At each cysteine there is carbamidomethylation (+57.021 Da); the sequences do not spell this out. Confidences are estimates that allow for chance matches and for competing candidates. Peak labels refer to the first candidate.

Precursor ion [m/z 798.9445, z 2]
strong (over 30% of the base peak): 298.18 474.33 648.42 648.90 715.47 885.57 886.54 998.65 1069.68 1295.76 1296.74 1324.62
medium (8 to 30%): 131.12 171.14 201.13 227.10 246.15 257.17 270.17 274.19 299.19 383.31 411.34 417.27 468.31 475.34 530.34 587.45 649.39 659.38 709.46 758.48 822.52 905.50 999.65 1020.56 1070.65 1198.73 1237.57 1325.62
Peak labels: 171.14 b2; 274.19 a3; 474.33 y4; 475.34 y4 M+1; 587.45 y5; 648.42 y12 2+; 715.47 y6; 885.57 y8; 886.54 y8 M+1; 998.65 y9; 999.65 y9 M+1; 1069.68 y10; 1070.65 y10 M+1; 1198.73 y11; 1295.76 y12; 1296.74 y12 M+1
Possible identities:
* GLMPEAIGIQIPTTR (near certain, 99%)
PTMs: none
Elemental formula: C70H121N19O21S
Bond coverage: 9 of 14
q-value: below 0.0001
Protein match: von Willebrand factor type A (Nmar_1516, A9A4V8)
Position in protein: 273-287
Protein's organism: Nitrosopumilus maritimus
Measured neutral mass: 1595.874 Da
Order not fixed by the main ion series: G1-L2, G8-I9, P12-R15

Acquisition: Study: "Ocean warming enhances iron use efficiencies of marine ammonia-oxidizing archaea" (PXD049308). Taxonomy: Nitrosopumilus maritimus SCM1. Mid-exponential cells; proteins extracted by modified bead-beating method, trypsin digested; LC-MS/MS on Dionex nanoLC coupled to Thermo Orbitrap Fusion. The sample: strain: SCM1; material: whole cells; medium: trace metal clean medium with 1 mM ammonia. Protein digestion was performed with trypsin. These spectra were measured on Orbitrap Fusion. Fragment tolerance: 0.5 m/z.